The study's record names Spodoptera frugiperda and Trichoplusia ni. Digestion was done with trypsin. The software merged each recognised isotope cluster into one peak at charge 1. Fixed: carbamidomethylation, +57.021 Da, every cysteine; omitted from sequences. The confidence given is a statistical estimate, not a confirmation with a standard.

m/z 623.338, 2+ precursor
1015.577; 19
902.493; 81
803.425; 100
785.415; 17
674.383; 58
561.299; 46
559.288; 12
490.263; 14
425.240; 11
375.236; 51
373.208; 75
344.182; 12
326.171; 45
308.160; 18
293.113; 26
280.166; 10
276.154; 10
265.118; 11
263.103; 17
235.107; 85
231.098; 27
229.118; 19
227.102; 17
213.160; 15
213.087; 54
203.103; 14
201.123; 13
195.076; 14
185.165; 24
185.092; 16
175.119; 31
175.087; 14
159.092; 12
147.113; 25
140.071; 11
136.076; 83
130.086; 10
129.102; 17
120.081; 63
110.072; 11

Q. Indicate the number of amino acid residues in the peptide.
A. A total of 11 residues.

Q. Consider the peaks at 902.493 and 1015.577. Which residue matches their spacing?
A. Observed difference: 113.084. Matching residue: leucine or isoleucine (L/I). Residue mass: 113.084.

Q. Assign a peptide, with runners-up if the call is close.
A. ETIVEIADSIR 99%

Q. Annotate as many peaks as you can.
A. 175.119 y1, 375.236 y3, 490.263 y4, 561.299 y5, 674.383 y6, 803.425 y7, 902.493 y8, 1015.577 y9, 231.098 b2, 344.182 b3, 785.415 y7-H2O, 213.087 b2-H2O, 326.171 b3-H2O, 425.240 b4-H2O, 203.103 a2, 185.165 internal IV-CO, 201.123 internal SI, 213.160 internal IV, 229.118 internal VE

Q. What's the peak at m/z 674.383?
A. The identity of the m/z 674.383 peak is y6: the last 6 residues (IADSIR), charge 1+.

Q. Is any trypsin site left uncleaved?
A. No site was missed.

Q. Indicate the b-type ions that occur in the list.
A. b2 and b3.